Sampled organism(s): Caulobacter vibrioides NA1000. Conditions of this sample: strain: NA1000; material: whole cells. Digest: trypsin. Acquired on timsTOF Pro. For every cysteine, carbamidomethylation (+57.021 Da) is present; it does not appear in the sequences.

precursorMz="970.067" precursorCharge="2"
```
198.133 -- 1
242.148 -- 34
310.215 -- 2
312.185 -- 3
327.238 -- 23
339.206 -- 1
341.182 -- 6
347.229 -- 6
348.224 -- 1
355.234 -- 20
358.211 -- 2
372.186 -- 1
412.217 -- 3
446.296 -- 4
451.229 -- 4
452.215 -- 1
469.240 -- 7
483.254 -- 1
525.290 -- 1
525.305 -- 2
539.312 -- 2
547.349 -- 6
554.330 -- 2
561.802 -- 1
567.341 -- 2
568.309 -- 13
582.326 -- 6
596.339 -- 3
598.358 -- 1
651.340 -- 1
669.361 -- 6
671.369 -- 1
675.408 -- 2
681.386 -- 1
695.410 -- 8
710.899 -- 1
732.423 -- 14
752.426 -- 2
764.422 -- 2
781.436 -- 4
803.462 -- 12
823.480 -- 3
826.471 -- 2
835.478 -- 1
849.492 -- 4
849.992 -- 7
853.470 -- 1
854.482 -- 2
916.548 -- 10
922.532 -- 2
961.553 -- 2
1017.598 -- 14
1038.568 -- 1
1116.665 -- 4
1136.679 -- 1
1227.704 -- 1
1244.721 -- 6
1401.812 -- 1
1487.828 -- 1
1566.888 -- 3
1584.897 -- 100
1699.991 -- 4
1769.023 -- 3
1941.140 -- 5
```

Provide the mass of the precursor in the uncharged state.
1938.119 Da, i.e. (m/z − 1.00728) × 2.

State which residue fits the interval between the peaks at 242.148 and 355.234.
A gap of 113.086 fits leucine or isoleucine (L/I), residue mass 113.084.

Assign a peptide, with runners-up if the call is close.
AVAIPSGVQVTLAGQTVTVK
Probability: 0.99

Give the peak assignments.
b3 242.148 | a4 327.238 | PSGV internal 341.182 | y3 347.229 | b4 355.234 | SGVQ internal 372.186 | y4 446.296 | PSGVQ internal 469.240 | b6 539.312 | y5 547.349 | PSGVQV internal 568.309 | b7 596.339 | y6 675.408 | b8 695.410 | y7 732.423 | y8 803.462 | b9 823.480 | y17^2 849.492 | y17^2 isotope 849.992 | y9 916.548 | b10 922.532 | precursor-NH3^2 961.553 | y10 1017.598 | y11 1116.665 | b12 1136.679 | y12-NH3 1227.704 | y12 1244.721 | y15 1487.828 | y16-H2O 1566.888 | y16 1584.897 | y18 1769.023

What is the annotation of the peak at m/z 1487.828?
The peak at m/z 1487.828 is y15: the last 15 residues (SGVQVTLAGQTVTVK), charge 1+.